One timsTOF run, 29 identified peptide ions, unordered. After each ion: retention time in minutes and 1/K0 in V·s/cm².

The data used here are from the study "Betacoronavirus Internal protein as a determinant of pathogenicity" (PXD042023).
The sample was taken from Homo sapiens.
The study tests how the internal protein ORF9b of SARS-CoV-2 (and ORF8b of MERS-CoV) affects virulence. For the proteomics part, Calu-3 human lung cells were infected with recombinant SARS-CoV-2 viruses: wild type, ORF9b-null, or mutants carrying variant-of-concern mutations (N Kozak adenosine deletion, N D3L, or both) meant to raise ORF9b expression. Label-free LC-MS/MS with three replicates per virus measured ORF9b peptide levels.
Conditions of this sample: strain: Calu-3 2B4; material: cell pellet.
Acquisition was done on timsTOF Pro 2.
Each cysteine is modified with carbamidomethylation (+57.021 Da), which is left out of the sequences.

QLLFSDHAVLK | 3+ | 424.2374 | 34.0 min | 0.748
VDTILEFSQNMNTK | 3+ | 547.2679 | 40.5 min | 0.873
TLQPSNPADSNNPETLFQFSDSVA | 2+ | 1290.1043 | 50.9 min | 1.325
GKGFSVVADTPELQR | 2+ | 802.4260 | 30.8 min | 1.055
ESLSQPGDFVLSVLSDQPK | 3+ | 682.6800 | 51.8 min | 0.955
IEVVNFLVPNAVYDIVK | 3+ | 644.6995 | 54.8 min | 0.928
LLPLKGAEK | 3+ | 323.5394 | 17.5 min | 0.694
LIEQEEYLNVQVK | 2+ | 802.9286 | 37.1 min | 1.107
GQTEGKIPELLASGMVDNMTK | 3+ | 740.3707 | 42.6 min | 1.048
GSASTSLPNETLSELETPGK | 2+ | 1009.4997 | 39.1 min | 1.172
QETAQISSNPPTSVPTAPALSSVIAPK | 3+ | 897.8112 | 43.6 min | 1.158
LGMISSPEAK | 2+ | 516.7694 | 24.1 min | 0.842
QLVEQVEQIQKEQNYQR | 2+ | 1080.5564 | 30.6 min | 1.267
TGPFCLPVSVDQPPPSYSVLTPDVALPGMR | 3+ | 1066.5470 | 54.2 min | 1.097
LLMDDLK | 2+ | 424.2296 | 32.7 min | 0.770
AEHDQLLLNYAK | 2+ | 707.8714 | 28.5 min | 1.018
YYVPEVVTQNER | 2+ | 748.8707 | 33.1 min | 0.997
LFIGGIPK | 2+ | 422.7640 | 35.9 min | 0.781
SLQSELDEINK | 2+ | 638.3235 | 33.7 min | 0.938
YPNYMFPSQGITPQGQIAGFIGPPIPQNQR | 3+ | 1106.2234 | 51.1 min | 1.110
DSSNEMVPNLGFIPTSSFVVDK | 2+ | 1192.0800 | 52.5 min | 1.268
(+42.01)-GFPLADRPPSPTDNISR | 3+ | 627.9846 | 46.5 min | 0.877
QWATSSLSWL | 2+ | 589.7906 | 52.1 min | 0.903
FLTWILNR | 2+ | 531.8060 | 45.8 min | 0.871
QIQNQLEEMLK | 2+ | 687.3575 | 40.1 min | 1.030
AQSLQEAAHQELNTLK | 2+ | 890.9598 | 32.4 min | 1.189
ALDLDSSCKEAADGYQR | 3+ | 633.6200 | 24.7 min | 0.879
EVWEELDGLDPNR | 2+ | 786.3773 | 43.1 min | 1.043
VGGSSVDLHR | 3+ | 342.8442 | 12.6 min | 0.680